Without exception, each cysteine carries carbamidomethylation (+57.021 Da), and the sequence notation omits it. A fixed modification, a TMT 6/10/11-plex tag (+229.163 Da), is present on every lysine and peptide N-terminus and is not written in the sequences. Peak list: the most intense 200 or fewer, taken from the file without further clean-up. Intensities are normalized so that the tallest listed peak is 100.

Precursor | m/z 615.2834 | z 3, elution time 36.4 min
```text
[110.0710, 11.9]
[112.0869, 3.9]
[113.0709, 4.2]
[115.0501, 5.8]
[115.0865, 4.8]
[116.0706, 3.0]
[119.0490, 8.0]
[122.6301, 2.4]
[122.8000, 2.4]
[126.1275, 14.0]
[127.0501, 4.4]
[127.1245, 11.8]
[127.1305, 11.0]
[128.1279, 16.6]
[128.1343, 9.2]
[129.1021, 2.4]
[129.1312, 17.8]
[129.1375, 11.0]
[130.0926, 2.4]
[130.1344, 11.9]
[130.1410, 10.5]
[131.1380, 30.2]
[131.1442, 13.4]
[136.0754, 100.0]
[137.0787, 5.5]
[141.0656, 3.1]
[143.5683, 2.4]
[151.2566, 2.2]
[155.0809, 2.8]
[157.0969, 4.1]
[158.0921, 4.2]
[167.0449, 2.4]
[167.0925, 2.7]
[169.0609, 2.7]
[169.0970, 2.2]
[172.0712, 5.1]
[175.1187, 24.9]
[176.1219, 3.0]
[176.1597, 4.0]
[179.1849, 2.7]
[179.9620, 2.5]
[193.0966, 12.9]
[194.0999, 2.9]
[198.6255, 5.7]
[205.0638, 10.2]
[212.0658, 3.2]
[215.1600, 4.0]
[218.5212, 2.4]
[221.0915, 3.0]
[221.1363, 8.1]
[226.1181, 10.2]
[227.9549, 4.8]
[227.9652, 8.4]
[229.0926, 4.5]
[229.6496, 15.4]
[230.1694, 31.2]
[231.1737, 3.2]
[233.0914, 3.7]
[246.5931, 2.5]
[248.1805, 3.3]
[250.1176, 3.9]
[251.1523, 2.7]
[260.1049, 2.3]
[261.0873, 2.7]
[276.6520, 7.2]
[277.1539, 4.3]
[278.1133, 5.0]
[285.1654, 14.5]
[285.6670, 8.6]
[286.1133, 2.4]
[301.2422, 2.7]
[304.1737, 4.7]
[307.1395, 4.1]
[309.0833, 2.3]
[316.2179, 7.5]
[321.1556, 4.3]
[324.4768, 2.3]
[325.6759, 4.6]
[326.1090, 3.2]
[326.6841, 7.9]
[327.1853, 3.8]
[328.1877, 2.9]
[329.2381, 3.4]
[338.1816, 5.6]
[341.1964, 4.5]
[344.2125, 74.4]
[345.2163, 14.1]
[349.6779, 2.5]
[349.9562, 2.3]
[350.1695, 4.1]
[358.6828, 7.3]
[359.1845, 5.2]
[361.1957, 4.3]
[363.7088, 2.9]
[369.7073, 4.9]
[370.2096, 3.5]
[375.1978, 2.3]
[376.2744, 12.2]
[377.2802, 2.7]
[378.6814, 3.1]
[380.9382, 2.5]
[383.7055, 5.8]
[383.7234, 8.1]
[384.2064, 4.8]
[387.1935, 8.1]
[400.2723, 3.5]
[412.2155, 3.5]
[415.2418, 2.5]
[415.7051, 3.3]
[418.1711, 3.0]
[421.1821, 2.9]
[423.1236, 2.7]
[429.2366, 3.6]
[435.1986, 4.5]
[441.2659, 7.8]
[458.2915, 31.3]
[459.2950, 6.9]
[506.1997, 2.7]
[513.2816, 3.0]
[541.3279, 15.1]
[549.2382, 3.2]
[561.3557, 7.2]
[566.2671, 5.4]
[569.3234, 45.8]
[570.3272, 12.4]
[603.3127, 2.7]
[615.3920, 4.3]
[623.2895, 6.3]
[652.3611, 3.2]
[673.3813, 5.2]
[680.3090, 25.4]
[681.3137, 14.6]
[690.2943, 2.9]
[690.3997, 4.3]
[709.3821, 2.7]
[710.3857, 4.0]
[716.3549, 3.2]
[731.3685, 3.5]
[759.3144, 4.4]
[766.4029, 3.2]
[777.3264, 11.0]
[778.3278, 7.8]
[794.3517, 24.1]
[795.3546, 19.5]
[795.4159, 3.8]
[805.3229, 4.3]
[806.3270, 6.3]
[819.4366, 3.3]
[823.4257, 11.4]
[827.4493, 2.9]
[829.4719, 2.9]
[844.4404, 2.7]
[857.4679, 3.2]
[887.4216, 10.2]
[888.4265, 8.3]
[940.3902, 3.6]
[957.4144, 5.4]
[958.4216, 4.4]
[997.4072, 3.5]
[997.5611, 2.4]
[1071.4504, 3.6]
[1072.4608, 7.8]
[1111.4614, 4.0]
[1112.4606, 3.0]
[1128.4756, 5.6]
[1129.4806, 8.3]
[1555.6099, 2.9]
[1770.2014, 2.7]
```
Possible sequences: {"NPQM[+15.9949]GGGYNGGNNYR": 0.99}
Modifications: oxidation on M4 | Elemental formula: C73[13C]4H115N24[15N]O26S | Theoretical neutral mass: 1842.8270 Da | Precursor mass error: +0.7 ppm | Bond coverage: 12 of 14 | From protein: RNA helicase (DmRH5, Q8MZI3) | Species: Drosophila melanogaster | Precursor neutral mass: 1842.828 Da
Assigned peaks: 136.08 = imm(Y) | 344.21 = b1 | 569.32 = b3 | 230.17 = tag ion | 131.14 = reporter | 680.31 = y6 | 175.12 = y1 | 794.35 = y7 | 795.35 = y7 isotope | 129.13 = reporter | 128.13 = reporter | 541.33 = a3 | 681.31 = y6 isotope | 345.22 = b1 isotope | 126.13 = reporter | 131.14 = reporter | 193.10 = int(GY-CO) | 570.33 = b3 isotope | 130.13 = reporter | 127.12 = reporter | 823.43 = b7-CH4SO | 127.13 = reporter | 129.14 = reporter | 777.33 = y7-NH3 | 130.14 = reporter | 887.42 = b7 | 205.06 = int(M[+15.9949]G) | 226.12 = int(PQ) | 128.13 = reporter | 888.43 = b7 isotope | 441.27 = b2 | 778.33 = y7-NH3 isotope | 316.22 = a1 | 623.29 = y5 | 115.05 = int(GG) | 338.18 = y2 | 1128.48 = y11 | 137.08 = imm(Y) isotope | 957.41 = y8 | 566.27 = y4 | 172.07 = int(NG) | 278.11 = int(YN) | 229.09 = int(NN) | 435.20 = y3-NH3 | 958.42 = y8 isotope | 321.16 = y2-NH3 | 158.09 = y1-NH3 | 1111.46 = y11-NH3 | 250.12 = int(YN-CO) | 112.09 = imm(R-NH3) | 940.39 = y8-NH3 | 1071.45 = y10 | 997.41 = y9-NH3 | 652.36 = b4-CH4SO | 231.17 = tag ion isotope | 549.24 = y4-NH3 | 716.35 = b4 | 766.40 = b6-CH4SO | 1112.46 = y11-NH3 isotope | 221.09 = int(GY) | 176.12 = y1 isotope | 194.10 = int(GY-CO) isotope | 709.38 = b5-CH4SO | 286.11 = int(GNN)

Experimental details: The sample material stems from Drosophila melanogaster. The study asks how the Cul4-DDB1 substrate receptor BRWD3 controls H3K4 methylation in Drosophila. Anti-HA immunoprecipitates from embryos expressing BRWD3-HA and from Oregon-R control embryos (three biological replicates each) were TMT-labelled, pooled and analysed together to find BRWD3 interactors. Sample details: material: embryos; time: 18-24 h after egg laying; extract: anti-HA immunoprecipitation; mixed conditions: BRWD3-HA IP and Oregon-R control IP, 3 replicates each. The digesting enzyme was trypsin. Spectra were acquired by HCD fragmentation; the instrument was Orbitrap Fusion.